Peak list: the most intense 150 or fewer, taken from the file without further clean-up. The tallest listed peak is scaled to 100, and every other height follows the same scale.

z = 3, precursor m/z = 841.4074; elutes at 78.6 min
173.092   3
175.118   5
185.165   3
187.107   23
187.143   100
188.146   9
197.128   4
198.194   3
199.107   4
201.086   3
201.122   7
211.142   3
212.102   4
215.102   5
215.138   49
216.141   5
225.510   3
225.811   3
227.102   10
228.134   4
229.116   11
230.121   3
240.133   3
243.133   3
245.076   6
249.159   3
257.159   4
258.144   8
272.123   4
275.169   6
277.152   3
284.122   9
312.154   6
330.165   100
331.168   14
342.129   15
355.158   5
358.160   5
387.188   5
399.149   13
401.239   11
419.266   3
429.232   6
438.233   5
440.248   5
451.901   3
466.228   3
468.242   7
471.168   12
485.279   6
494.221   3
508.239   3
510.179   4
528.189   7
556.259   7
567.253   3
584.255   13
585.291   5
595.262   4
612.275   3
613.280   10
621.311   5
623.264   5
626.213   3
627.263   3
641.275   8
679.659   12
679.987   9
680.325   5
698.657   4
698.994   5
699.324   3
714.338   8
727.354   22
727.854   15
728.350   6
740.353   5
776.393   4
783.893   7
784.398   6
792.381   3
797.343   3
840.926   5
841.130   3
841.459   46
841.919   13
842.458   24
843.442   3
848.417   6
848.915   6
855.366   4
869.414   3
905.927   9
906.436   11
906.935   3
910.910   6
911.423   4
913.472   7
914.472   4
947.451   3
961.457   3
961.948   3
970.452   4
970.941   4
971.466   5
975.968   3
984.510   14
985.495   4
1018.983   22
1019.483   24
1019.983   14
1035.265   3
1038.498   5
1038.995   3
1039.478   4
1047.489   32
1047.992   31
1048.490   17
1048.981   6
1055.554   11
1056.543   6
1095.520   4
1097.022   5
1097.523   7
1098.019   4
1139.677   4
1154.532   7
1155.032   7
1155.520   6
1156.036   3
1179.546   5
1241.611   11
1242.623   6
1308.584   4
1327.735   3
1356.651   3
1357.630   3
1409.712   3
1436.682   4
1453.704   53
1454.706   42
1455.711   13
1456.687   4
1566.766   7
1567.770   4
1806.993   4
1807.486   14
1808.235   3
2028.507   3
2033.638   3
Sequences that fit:
  TLDVGPEDELPDWAAAKEFYQK - 0.99
Formula: C115H168N26O38 | Theoretical neutral mass: 2521.2013 Da | Mass error: -0.4 ppm | Intensity explained: 70% | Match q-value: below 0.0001 | Protein match: Phosphorylase b kinase gamma catalytic chain, liver/testis isoform (PHKG2, P15735) | Position in protein: 2-23 | Species: Homo sapiens
Explained peaks: 187.107 internal DV-CO | 187.143 a2 | 188.146 a2 isotope | 197.128 b2-H2O | 199.107 internal PE-CO | 201.122 internal LD-CO | 211.142 internal LP | 215.102 internal DV | 215.138 b2 | 216.141 b2 isotope | 227.102 internal PE | 229.116 internal LD | 230.121 internal LD isotope | 243.133 internal EL | 245.076 internal ED | 257.159 y2-H2O | 258.144 y2-NH3 | 272.123 internal DVG | 275.169 y2 | 284.122 internal GPE | 312.154 b3-H2O | 330.165 b3 | 331.168 b3 isotope | 342.129 internal PED | 358.160 internal DEL | 399.149 internal GPED | 401.239 a4 | 429.232 b4 | 438.233 y3 | 468.242 b5-H2O | 471.168 internal PEDE | 584.255 internal PEDEL | 585.291 y4 | 612.275 internal PDWAAA | 621.311 y10^2+ | 714.338 y5 | 727.354 y12^2+ | 727.854 y12^2+ isotope | 728.350 y12^2+ 2nd isotope | 783.893 y13^2+ | 784.398 y13^2+ isotope | 848.417 y14^2+ | 848.915 y14^2+ isotope | 905.927 y15^2+ | 906.436 y15^2+ isotope | 906.935 y15^2+ 2nd isotope | 913.472 y7 | 914.472 y7 isotope | 961.457 y16-H2O^2+ | 970.452 y16^2+ | 984.510 y8 | 1018.983 y17^2+ | 1019.483 y17^2+ isotope | 1019.983 y17^2+ 2nd isotope | 1047.489 y18^2+ | 1047.992 y18^2+ isotope | 1048.490 y18^2+ 2nd isotope | 1055.554 y9 | 1097.022 y19^2+ | 1097.523 y19^2+ isotope | 1098.019 y19^2+ 2nd isotope | 1154.532 y20^2+ | 1155.032 y20^2+ isotope | 1179.546 b21-H2O^2+ | 1241.611 y10 | 1242.623 y10 isotope | 1356.651 y11 | 1436.682 y12-NH3 | 1453.704 y12 | 1454.706 y12 isotope | 1455.711 y12 2nd isotope | 1566.766 y13 | 1567.770 y13 isotope

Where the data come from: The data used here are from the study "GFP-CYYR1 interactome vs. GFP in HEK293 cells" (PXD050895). Biological source: Homo sapiens. The sample: strain: HEK293; material: cell lysate; extract: GFP-Trap affinity pull-down. Proteins were subjected to digestion with trypsin. Note that the data were acquired on Q Exactive HF-X with HCD fragmentation.